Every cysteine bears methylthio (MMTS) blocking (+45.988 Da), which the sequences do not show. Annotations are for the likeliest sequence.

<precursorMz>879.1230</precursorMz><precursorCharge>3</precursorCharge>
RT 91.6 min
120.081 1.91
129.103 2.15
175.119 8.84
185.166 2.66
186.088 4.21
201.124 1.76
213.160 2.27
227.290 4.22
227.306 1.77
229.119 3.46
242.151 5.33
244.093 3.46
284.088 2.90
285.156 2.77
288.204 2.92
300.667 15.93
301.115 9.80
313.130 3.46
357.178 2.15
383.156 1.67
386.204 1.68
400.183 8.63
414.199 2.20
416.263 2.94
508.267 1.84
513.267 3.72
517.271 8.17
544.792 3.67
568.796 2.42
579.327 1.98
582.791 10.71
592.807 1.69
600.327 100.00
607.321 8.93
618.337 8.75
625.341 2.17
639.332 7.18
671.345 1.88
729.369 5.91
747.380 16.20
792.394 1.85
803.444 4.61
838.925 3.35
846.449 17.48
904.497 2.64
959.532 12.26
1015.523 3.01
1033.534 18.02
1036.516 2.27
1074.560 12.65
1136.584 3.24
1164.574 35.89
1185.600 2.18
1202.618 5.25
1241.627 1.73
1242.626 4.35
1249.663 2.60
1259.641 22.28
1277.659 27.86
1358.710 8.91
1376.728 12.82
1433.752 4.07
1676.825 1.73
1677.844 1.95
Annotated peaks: 175.119: y1; 185.166: internal IV-CO; 186.088: internal GQ; 201.124: internal VT; 213.160: internal IV; 229.119: internal VE; 242.151: b2; 244.093: internal QD; 285.156: internal VGQ; 288.204: y2; 301.115: internal GQD; 357.178: internal QVE; 400.183: internal VGQD; 414.199: internal GQDL; 416.263: y3; 508.267: b9-H2O++; 517.271: b9++; 579.327: a5; 582.791: b10++; 592.807: y9-H2O++; 600.327: y4-H2O; 607.321: b5; 618.337: y4; 639.332: b11++; 671.345: y11-NH3++; 729.369: y5-H2O; 747.380: y5; 803.444: b7; 838.925: b15++; 846.449: y6; 904.497: b8; 959.532: y7; 1015.523: b9-H2O; 1033.534: b9; 1074.560: y8; 1136.584: a10; 1164.574: b10; 1185.600: y9-NH3; 1202.618: y9; 1241.627: y10-H2O; 1242.626: y10-NH3; 1249.663: a11; 1259.641: y10; 1277.659: b11; 1358.710: y11; 1376.728: b12; 1433.752: b13; 1676.825: b15
Potential peptides:
#1 LQVEHPVTEMIVGQDLVEW[+15.9949]QIR (90%)
PTMs: oxidation on W19 | Explained intensity: 89% | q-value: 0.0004 | Neutral mass: 2634.347 Da

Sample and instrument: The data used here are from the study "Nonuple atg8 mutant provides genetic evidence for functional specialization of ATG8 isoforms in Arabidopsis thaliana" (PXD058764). The biological source of the sample is Arabidopsis thaliana. Conditions of this sample: strain: Col-0; material: seedlings, 7-day-old; extract: streptavidin pull-down of biotinylated proteins, on-bead trypsin digest. The protein sample was treated with trypsin for digestion. Run on Orbitrap Exploris 480, fragmented with HCD.